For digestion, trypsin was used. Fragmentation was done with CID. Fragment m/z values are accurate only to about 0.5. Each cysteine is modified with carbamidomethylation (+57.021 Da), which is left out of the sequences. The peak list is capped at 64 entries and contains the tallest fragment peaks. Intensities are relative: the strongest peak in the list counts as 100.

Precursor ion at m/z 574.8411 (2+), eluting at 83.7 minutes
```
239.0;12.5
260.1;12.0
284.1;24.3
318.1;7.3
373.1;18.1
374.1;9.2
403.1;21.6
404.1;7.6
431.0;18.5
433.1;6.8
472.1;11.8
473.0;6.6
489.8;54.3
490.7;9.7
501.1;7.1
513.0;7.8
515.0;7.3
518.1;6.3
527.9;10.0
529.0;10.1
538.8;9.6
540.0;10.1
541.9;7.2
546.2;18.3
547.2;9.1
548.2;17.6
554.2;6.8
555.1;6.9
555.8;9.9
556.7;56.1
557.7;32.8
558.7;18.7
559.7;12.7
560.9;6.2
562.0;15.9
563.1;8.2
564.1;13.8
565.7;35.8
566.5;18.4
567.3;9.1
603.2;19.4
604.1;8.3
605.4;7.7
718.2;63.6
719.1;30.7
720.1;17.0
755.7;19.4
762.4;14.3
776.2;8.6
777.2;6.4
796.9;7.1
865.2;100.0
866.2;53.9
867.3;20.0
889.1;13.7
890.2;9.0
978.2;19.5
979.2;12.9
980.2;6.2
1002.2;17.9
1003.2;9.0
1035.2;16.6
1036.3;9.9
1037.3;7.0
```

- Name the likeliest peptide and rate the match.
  {"LGLFDMVLIK": "99%"}

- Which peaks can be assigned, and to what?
  260.1 → y2
284.1 → b3
373.1 → y3
403.1 → a4
431.0 → b4
433.1 → y7++
472.1 → y4
489.8 → y8++
527.9 → b5-H2O
546.2 → b5
565.7 → prec-H2O++
603.2 → y5
604.1 → y5 iso1
718.2 → y6
719.1 → y6 iso1
776.2 → b7
865.2 → y7
866.2 → y7 iso1
889.1 → b8
890.2 → b8 iso1
978.2 → y8
979.2 → y8 iso1
1002.2 → b9
1003.2 → b9 iso1
1035.2 → y9
1036.3 → y9 iso1

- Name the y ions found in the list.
  y2, y3, y4, y5, y6, y7, y8 and y9.